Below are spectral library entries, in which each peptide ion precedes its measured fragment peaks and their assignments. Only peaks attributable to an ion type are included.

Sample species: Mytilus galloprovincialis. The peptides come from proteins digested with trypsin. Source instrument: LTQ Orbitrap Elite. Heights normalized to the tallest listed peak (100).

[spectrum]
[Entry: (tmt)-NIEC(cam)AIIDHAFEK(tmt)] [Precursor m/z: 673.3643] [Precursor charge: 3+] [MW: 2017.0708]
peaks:
110.070=88 (immonium H)
230.171=49 (whole tag)
376.276=42 (y1)
505.319=31 (y2)
586.340=39 (b3)
652.389=65 (y3)
723.424=76 (y4)
746.371=49 (b4)
817.407=100 (b5)
930.492=59 (b6)
1158.604=70 (b8)
Confidence: 0.99